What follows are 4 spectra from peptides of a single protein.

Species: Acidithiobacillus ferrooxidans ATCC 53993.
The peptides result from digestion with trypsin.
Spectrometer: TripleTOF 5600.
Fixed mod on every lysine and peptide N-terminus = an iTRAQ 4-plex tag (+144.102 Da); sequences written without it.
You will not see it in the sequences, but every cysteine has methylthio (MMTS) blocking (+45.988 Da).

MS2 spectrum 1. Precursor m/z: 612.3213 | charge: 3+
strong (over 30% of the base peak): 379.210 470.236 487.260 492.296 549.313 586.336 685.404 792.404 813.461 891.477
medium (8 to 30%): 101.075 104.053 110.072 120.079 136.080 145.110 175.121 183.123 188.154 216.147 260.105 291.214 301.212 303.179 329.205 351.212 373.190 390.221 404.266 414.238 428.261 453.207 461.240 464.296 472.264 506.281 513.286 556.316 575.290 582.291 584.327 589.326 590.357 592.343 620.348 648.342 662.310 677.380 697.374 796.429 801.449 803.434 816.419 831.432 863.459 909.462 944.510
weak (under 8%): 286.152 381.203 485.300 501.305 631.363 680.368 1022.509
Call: AYIGAGDVMQVVPSQR
Estimated confidence: confident, 99%
Next best: none close
Identified fragments:
mz,ion
104.053,imm M
145.110,whole tag
175.121,y1
188.154,a1
216.147,b1
260.105,MQ internal
286.152,y2-NH3
303.179,y2
351.212,a2
373.190,y3-NH3
379.210,b2
464.296,a3
470.236,y4-NH3
487.260,y4
492.296,b3
513.286,y9-H2O^2
549.313,b4
586.336,y5
620.348,b5
677.380,b6
685.404,y6
792.404,b7
796.429,y7-NH3
813.461,y7
891.477,b8
944.510,y8
1022.509,b9

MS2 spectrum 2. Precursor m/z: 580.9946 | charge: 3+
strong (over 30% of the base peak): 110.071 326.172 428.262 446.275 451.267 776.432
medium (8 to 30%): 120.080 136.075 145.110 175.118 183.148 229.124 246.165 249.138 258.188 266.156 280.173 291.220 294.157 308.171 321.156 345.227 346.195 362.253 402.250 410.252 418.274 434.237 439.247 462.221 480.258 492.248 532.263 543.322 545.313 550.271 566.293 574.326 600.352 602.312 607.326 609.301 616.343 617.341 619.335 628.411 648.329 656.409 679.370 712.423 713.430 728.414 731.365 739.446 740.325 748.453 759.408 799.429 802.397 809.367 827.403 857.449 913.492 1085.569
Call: LSTPLTAHPLDLYR
Estimated confidence: confident, 99%
Next best: none close
Identified fragments:
mz,ion
110.071,imm H
136.075,imm Y
145.110,whole tag
175.118,y1
321.156,y2-NH3
326.172,PLD internal
345.227,b2
418.274,a3
428.262,b3-H2O
434.237,y3-NH3
446.275,b3
451.267,y3
543.322,b4
566.293,y4
617.341,PLTAHP internal
628.411,a5
656.409,b5
679.370,y5
739.446,b6-H2O
759.408,y6-NH3
776.432,y6
913.492,y7
1085.569,y9

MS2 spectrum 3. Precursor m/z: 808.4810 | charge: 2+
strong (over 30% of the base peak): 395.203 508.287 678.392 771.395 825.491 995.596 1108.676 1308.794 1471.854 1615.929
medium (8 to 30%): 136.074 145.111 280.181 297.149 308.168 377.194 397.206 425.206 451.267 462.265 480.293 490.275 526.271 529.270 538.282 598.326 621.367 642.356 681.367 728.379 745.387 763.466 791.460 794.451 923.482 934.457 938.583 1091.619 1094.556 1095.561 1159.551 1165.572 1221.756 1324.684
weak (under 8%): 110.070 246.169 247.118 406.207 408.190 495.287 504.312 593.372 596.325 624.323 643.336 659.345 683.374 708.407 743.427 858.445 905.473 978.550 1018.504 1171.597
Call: YSIIGLPAQQILR
Estimated confidence: confident, 99%
Next best: none close
Identified fragments:
mz,ion
136.074,imm Y
280.181,a1
308.168,b1
377.194,b2-H2O
395.203,b2
480.293,a3
490.275,b3-H2O
508.287,b3
593.372,a4
621.367,b4
678.392,b5
825.491,y7
938.583,y8
995.596,y9
1108.676,y10
1221.756,y11
1308.794,y12

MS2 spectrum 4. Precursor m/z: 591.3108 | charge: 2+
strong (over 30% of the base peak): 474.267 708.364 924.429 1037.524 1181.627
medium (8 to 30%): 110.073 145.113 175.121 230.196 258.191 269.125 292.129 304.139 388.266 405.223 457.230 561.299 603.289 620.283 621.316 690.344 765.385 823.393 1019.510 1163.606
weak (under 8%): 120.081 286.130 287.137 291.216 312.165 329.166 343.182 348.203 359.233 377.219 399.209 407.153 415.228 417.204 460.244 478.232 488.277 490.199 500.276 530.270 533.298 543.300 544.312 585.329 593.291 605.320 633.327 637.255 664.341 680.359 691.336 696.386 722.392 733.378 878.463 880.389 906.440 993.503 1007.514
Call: LTDSFGIER
Estimated confidence: confident, 99%
Next best: none close
Identified fragments:
mz,ion
120.081,imm F
175.121,y1
230.196,a1
258.191,b1
287.137,y2-NH3
292.129,SFG internal
407.153,DSFG internal
474.267,b3
561.299,b4
690.344,y6-H2O
691.336,y6-NH3
708.364,b5
765.385,b6
823.393,y7
878.463,b7
906.440,y8-H2O
924.429,y8
1007.514,b8
1181.627,prec

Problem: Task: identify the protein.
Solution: Anthranilate synthase component 1 (trpE, A0A2W1KCS2).

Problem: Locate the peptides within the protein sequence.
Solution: YSIIGLPAQQILR (59-71), AYIGAGDVMQVVPSQR (237-252), LSTPLTAHPLDLYR (253-266), LTDSFGIER (360-368).

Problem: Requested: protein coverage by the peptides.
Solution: That is 52 of 505 residues, so 10%.